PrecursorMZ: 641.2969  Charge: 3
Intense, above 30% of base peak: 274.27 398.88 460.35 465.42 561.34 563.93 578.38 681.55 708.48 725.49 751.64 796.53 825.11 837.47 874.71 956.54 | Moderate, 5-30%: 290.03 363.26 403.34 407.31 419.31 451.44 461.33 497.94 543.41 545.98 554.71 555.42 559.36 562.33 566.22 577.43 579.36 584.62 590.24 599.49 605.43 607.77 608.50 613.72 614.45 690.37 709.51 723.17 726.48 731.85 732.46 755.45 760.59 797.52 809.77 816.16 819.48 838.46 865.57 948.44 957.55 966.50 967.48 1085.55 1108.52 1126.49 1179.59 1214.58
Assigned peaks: y2 +VR at 274.27, y3 +E at 403.34, y4 +G at 460.35, y5 +T at 561.34, y6 +M(ox) at 708.48, y7 +E at 837.47, y7++ at 419.31, y8 +E at 966.50, y9 +C(cam) at 1126.49, y9++ at 563.93, y10++ +A at 599.49, b1 +(itraq8)-C(cam) at 465.42, b2 +I at 578.38, b3 +F at 725.49, b4 +A at 796.53, b5 +C(cam) at 956.54, b6 +E at 1085.55, b7 +E at 1214.58, b7++ at 607.77, b8++ +M(ox) at 681.55, b9++ +T at 731.85, b10++ +G at 760.59, b11++ +E at 825.11, b12++ +V at 874.71, y6-H2O at 690.37, y7-H2O at 819.48, y9-H2O at 1108.52, y10-H2O at 1179.59, b10-H2O++ at 751.64, b11-H2O++ at 816.16, b12-H2O++ at 865.57, b6++ or y5-H2O at 543.41, y4 isotope at 461.33, y5 isotope at 562.33, b2 isotope at 579.36, y6 isotope at 709.51, b3 isotope at 726.48, b4 isotope at 797.52, y7 isotope at 838.46, b5 isotope at 957.55, y8 isotope at 967.48
Likeliest peptide: (itraq8)-C(cam)IFAC(cam)EEM(ox)TGEVR
Confidence: 99%
Other possibilities: none close
Mods: an iTRAQ 8-plex tag on the N-terminus, carbamidomethylation on C1, carbamidomethylation on C5 and oxidation on M8 | Monoisotopic mass: 1920.8687 Da | Precursor mass error: +0.1 ppm | Intensity explained: 79% | Backbone bonds with an ion: 12 of 12 | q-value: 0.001

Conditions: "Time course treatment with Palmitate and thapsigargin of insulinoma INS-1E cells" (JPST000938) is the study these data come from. The sample derives from Rattus rattus. Protein cleavage by trypsin. Run on LTQ Orbitrap Velos, fragmented with CID. Fragment tolerance: 0.5 m/z.